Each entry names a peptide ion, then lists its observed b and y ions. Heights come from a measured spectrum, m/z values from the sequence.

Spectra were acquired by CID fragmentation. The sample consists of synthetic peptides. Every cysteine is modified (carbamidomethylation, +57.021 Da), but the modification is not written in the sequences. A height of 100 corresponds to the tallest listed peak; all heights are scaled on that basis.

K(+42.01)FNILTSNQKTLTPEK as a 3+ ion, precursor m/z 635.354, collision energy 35
* 318.181 : 12 (b2)
* 373.208 : 9 (y3)
* 432.224 : 9 (b3)
* 474.256 : 4 (y4)
* 529.796 : 2 (y9++)
* 545.308 : 11 (b4)
* 573.312 : 7 (y10++)
* 587.340 : 2 (y5)
* 623.836 : 19 (y11++)
* 658.392 : 4 (b5)
* 659.362 : 2 (b11++)
* 680.378 : 23 (y12++)
* 688.388 : 6 (y6)
* 736.920 : 21 (y13++)
* 759.440 : 2 (b6)
* 766.428 : 1 (b13++)
* 793.941 : 100 (y14++)
* 816.483 : 3 (y7)
* 846.472 : 12 (b7)
* 867.475 : 19 (y15++)
* 1145.616 : 1 (y10)
* 1246.664 : 1 (y11)

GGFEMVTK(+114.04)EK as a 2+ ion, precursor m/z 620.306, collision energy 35
* 262.119 : 11 (b3)
* 276.155 : 13 (y2)
* 359.708 : 2 (y5++)
* 391.161 : 18 (b4)
* 425.229 : 2 (y6++)
* 482.731 : 13 (b8++)
* 489.750 : 10 (y7++)
* 518.293 : 54 (y3)
* 522.202 : 34 (b5)
* 547.253 : 1 (b9++)
* 563.284 : 52 (y8++)
* 591.795 : 23 (y9++)
* 718.409 : 100 (y5)
* 722.318 : 19 (b7)
* 849.450 : 83 (y6)
* 964.456 : 20 (b8)
* 978.492 : 23 (y7)
* 1093.498 : 17 (b9)
* 1125.561 : 1 (y8)

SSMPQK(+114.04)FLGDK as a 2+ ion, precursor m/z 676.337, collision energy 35
* 262.140 : 1 (y2)
* 319.161 : 6 (y3)
* 432.245 : 3 (y4)
* 460.718 : 2 (b7++)
* 523.785 : 100 (y8++)
* 545.771 : 1 (b9++)
* 579.314 : 7 (y5)
* 589.305 : 46 (y9++)
* 603.285 : 1 (b10++)
* 632.821 : 4 (y10++)
* 773.361 : 3 (b6)
* 821.452 : 5 (y6)
* 920.429 : 2 (b7)
* 949.510 : 2 (y7)
* 1033.514 : 7 (b8)
* 1046.563 : 21 (y8)
* 1090.535 : 1 (b9)
* 1177.603 : 2 (y9)
* 1205.562 : 3 (b10)

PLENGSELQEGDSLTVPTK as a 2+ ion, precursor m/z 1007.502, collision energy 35
* 340.187 : 8 (b3)
* 345.213 : 100 (y3)
* 444.282 : 16 (y4)
* 454.230 : 6 (b4)
* 511.251 : 4 (b5)
* 545.329 : 14 (y5)
* 598.283 : 5 (b6)
* 658.413 : 7 (y6)
* 727.326 : 20 (b7)
* 745.445 : 44 (y7)
* 752.380 : 3 (y14++)
* 780.891 : 2 (y15++)
* 837.913 : 3 (y16++)
* 840.410 : 21 (b8)
* 860.472 : 10 (y8)
* 902.434 : 8 (y17++)
* 917.494 : 66 (y9)
* 958.976 : 10 (y18++)
* 968.468 : 29 (b9)
* 1046.536 : 64 (y10)
* 1097.511 : 30 (b10)
* 1154.532 : 2 (b11)
* 1174.595 : 52 (y11)
* 1269.559 : 49 (b12)
* 1287.679 : 70 (y12)
* 1356.591 : 6 (b13)
* 1416.722 : 31 (y13)
* 1469.675 : 15 (b14)
* 1503.754 : 13 (y14)
* 1560.775 : 25 (y15)
* 1570.723 : 13 (b15)
* 1669.792 : 92 (b16)
* 1674.818 : 23 (y16)
* 1803.861 : 5 (y17)
* 1867.892 : 5 (b18)

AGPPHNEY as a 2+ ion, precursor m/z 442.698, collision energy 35
* 182.081 : 7 (y1)
* 226.119 : 1 (b3)
* 352.162 : 3 (b7++)
* 378.669 : 100 (y6++)
* 407.180 : 8 (y7++)
* 425.167 : 4 (y3)
* 460.230 : 2 (b5)
* 562.226 : 2 (y4)
* 574.273 : 2 (b6)
* 659.278 : 6 (y5)
* 703.316 : 10 (b7)
* 756.331 : 8 (y6)

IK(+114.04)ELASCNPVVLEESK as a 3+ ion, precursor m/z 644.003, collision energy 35
* 234.145 : 6 (y2)
* 243.140 : 4 (b3++)
* 335.200 : 4 (b5++)
* 352.695 : 2 (y6++)
* 356.229 : 8 (b2)
* 363.187 : 7 (y3)
* 378.716 : 5 (b6++)
* 402.229 : 1 (y7++)
* 450.755 : 87 (y8++)
* 458.731 : 5 (b7++)
* 485.272 : 10 (b3)
* 492.230 : 33 (y4)
* 507.777 : 40 (y9++)
* 515.753 : 26 (b8++)
* 564.279 : 15 (b9++)
* 587.792 : 18 (y10++)
* 598.356 : 10 (b4)
* 605.314 : 100 (y5)
* 613.814 : 52 (b10++)
* 631.308 : 25 (y11++)
* 663.348 : 23 (b11++)
* 666.827 : 6 (y12++)
* 669.393 : 27 (b5)
* 704.383 : 79 (y6)
* 719.890 : 11 (b12++)
* 723.369 : 3 (y13++)
* 756.425 : 14 (b6)
* 784.411 : 9 (b13++)
* 787.890 : 6 (y14++)
* 803.451 : 19 (y7)
* 848.932 : 5 (b14++)
* 892.448 : 6 (b15++)
* 900.504 : 79 (y8)
* 908.959 : 4 (y15++)
* 916.456 : 14 (b7)
* 1014.547 : 18 (y9)
* 1030.499 : 21 (b8)

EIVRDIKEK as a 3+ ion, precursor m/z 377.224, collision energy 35
* 147.113 : 4 (y1)
* 259.171 : 100 (y4++)
* 276.155 : 3 (y2)
* 394.735 : 8 (y6++)
* 404.250 : 10 (y3)
* 444.269 : 9 (y7++)
* 492.280 : 22 (b8++)
* 500.811 : 2 (y8++)
* 517.334 : 1 (y4)
* 613.330 : 5 (b5)

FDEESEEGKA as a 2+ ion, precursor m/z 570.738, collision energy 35
* 218.150 : 6 (y2)
* 263.103 : 50 (b2)
* 275.171 : 21 (y3)
* 310.648 : 2 (y6++)
* 375.169 : 2 (y7++)
* 392.145 : 22 (b3)
* 404.214 : 24 (y4)
* 439.691 : 6 (y8++)
* 497.204 : 6 (y9++)
* 521.188 : 38 (b4)
* 526.214 : 19 (b9++)
* 533.257 : 21 (y5)
* 608.220 : 11 (b5)
* 620.289 : 76 (y6)
* 737.262 : 17 (b6)
* 749.331 : 48 (y7)
* 866.305 : 25 (b7)
* 878.374 : 100 (y8)
* 923.326 : 17 (b8)
* 993.401 : 26 (y9)
* 1051.422 : 3 (b9)

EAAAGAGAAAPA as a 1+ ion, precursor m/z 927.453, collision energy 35
* 528.241 : 1 (b7)
* 599.278 : 5 (b8)
* 670.315 : 20 (b9)
* 741.353 : 100 (b10)

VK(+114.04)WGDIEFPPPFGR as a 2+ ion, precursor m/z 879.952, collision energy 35
* 342.214 : 6 (b2)
* 379.209 : 1 (y3)
* 476.262 : 4 (y4)
* 528.293 : 8 (b3)
* 573.314 : 14 (y5)
* 585.314 : 2 (b4)
* 616.309 : 2 (y11++)
* 670.367 : 100 (y6)
* 700.341 : 7 (b5)
* 709.349 : 3 (y12++)
* 792.896 : 1 (b13++)
* 813.425 : 12 (b6)
* 817.436 : 23 (y7)
* 830.418 : 6 (y13++)
* 942.468 : 13 (b7)
* 946.478 : 13 (y8)
* 1059.562 : 11 (y9)
* 1089.536 : 58 (b8)
* 1174.589 : 2 (y10)
* 1186.589 : 7 (b9)
* 1231.611 : 9 (y11)
* 1283.642 : 3 (b10)
* 1417.690 : 22 (y12)
* 1527.763 : 2 (b12)
* 1584.785 : 1 (b13)

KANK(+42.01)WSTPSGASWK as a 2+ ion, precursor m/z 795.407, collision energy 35
* 314.182 : 5 (b3)
* 333.192 : 10 (y2)
* 366.687 : 4 (y7++)
* 417.211 : 2 (y8++)
* 420.224 : 17 (y3)
* 429.727 : 1 (b7++)
* 478.253 : 2 (b8++)
* 484.288 : 10 (b4)
* 491.261 : 4 (y4)
* 548.283 : 9 (y5)
* 550.280 : 1 (b10++)
* 553.767 : 3 (y10++)
* 585.799 : 3 (b11++)
* 629.315 : 3 (b12++)
* 635.315 : 6 (y6)
* 638.820 : 3 (y11++)
* 670.367 : 25 (b5)
* 695.841 : 8 (y12++)
* 722.354 : 8 (b13++)
* 731.360 : 9 (y13++)
* 732.367 : 100 (y7)
* 757.399 : 14 (b6)
* 833.415 : 30 (y8)
* 858.447 : 43 (b7)
* 920.447 : 86 (y9)
* 955.500 : 2 (b8)
* 1042.532 : 6 (b9)
* 1099.553 : 4 (b10)
* 1106.526 : 73 (y10)
* 1170.590 : 23 (b11)
* 1257.622 : 26 (b12)
* 1276.632 : 15 (y11)
* 1390.675 : 10 (y12)
* 1443.702 : 17 (b13)
* 1461.712 : 22 (y13)

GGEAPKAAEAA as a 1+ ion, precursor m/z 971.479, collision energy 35
* 540.278 : 9 (b6)
* 560.304 : 5 (y6)
* 611.315 : 34 (b7)
* 657.357 : 90 (y7)
* 682.352 : 40 (b8)
* 728.394 : 30 (y8)
* 811.394 : 69 (b9)
* 857.436 : 6 (y9)
* 882.432 : 100 (b10)
* 914.458 : 9 (y10)

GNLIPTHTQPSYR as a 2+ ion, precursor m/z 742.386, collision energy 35
* 285.156 : 15 (b3)
* 398.240 : 5 (b4)
* 444.720 : 5 (y7++)
* 495.293 : 1 (b5)
* 522.267 : 11 (y4)
* 543.770 : 31 (y9++)
* 600.312 : 9 (y10++)
* 650.326 : 4 (y5)
* 656.854 : 3 (y11++)
* 713.875 : 1 (y12++)
* 733.399 : 11 (b7)
* 751.373 : 7 (y6)
* 834.447 : 2 (b8)
* 888.432 : 4 (y7)
* 962.505 : 6 (b9)
* 989.480 : 2 (y8)
* 1086.533 : 100 (y9)
* 1199.617 : 1 (y10)
* 1309.654 : 1 (b12)